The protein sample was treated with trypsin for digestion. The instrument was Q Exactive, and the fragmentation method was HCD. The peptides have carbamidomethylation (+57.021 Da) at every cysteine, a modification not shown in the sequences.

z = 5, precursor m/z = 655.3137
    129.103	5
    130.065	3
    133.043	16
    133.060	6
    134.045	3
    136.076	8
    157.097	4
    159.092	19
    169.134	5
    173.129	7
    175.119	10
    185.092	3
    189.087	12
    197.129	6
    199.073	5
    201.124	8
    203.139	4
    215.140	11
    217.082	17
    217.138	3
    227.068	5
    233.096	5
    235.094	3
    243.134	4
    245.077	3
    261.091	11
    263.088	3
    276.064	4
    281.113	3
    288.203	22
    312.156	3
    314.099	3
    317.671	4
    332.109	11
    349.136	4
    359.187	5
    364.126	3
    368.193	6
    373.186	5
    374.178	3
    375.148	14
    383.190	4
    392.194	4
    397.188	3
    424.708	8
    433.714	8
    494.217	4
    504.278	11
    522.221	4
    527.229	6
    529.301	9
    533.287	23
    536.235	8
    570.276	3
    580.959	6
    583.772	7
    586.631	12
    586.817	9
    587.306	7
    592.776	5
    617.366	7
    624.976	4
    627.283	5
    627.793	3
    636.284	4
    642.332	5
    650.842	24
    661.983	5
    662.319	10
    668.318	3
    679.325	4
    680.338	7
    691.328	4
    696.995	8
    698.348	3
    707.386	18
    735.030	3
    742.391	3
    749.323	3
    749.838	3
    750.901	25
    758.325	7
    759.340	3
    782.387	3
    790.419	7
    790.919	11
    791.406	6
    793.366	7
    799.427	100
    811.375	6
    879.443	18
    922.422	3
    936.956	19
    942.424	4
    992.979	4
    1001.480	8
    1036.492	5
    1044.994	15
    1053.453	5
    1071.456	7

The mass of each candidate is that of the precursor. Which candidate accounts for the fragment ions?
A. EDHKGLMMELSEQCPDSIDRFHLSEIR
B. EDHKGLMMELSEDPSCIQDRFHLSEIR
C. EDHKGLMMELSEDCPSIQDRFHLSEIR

C
Compare the matched b and y ions: 19 for A, 24 for B and 26 for C.

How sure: 0.99
Fragment matches: [(133.043, "imm. C(cam)"), (134.045, "imm. C(cam) isotope"), (157.097, "internal-PS-CO"), (173.129, "internal-LS-CO"), (175.119, "y1+"), (185.092, "internal-PS"), (201.124, "internal-LS"), (215.140, "internal-EL-CO"), (217.082, "a2+"), (227.068, "b2-H2O+"), (233.096, "internal-ME-CO"), (235.094, "internal-MM-CO"), (243.134, "internal-EL"), (245.077, "b2+"), (261.091, "internal-ME"), (263.088, "internal-MM"), (276.064, "internal-DC"), (288.203, "y2+"), (314.099, "internal-SED-H2O"), (332.109, "internal-SED"), (364.126, "b3-H2O+"), (374.178, "internal-MEL"), (397.188, "b7-H2O++"), (504.278, "y4+"), (527.229, "b9-H2O++"), (529.301, "y8++"), (533.287, "y13+++"), (536.235, "b9++"), (583.772, "b10-H2O++"), (586.631, "y14+++"), (586.817, "y9++"), (592.776, "b10++"), (617.366, "y5+"), (624.976, "y15+++"), (627.283, "b11-H2O++"), (642.332, "y10-NH3++"), (650.842, "y10++"), (680.338, "b6+"), (696.995, "y17+++"), (707.386, "y11++"), (742.391, "y12-NH3++"), (749.323, "b13-H2O++"), (750.901, "y12++"), (758.325, "b13++"), (790.419, "y13-H2O++"), (790.919, "y13-NH3++"), (793.366, "b7-H2O+"), (799.427, "y13++"), (811.375, "b7+"), (879.443, "y14++"), (936.956, "y15++"), (942.424, "b8+"), (1001.480, "y16++"), (1044.994, "y17++"), (1053.453, "b9-H2O+"), (1071.456, "b9+")]